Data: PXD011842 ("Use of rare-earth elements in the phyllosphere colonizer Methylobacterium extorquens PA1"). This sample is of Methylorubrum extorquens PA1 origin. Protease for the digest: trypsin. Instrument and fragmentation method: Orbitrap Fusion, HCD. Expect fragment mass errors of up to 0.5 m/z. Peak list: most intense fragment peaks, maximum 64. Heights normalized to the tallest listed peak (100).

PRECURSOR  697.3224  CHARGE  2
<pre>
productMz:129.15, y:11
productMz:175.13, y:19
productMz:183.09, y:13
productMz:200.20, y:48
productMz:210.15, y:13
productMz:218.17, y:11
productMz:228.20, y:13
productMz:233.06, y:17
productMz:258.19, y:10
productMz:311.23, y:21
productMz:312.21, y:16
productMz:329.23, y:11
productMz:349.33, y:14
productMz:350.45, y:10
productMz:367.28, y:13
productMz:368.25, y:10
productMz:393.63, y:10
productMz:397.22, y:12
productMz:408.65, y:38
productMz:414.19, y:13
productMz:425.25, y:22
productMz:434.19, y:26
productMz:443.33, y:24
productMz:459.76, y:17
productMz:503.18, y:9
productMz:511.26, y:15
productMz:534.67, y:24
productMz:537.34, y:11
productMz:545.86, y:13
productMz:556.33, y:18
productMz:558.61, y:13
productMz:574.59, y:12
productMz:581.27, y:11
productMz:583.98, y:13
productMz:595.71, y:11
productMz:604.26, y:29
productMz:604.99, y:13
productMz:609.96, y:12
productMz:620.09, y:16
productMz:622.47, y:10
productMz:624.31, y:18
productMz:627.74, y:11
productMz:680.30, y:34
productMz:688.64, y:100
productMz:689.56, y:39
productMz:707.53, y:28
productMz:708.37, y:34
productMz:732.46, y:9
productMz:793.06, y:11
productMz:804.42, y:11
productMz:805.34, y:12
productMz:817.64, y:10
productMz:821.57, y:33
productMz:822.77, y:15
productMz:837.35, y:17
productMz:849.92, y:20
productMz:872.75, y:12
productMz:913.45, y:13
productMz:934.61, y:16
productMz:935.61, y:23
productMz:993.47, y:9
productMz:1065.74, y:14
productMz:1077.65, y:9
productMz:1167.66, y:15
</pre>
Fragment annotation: y1 at 175.13, a2 at 200.20, b2-H2O at 210.15, b2 at 228.20, b3-H2O at 311.23, b3 at 329.23, y4 at 434.19, b4-NH3 at 443.33, b5-NH3 at 556.33, y11^2 at 583.98, y6 at 620.09, p-H2O^2 at 688.64, y8 at 821.57, y8 M+1 at 822.77, y9 at 934.61
Top candidate: QVTMLNSGESGDR
Estimated confidence: 0.99
Runners-up: nothing close
Elemental formula: C54H92N18O23S
Calculated monoisotopic mass: 1392.6303 Da
Precursor error: -0.1 ppm
Explained intensity: 34%
Residues the ladder does not order: Q1-V2, N6-S7, G8-E9, S10-D12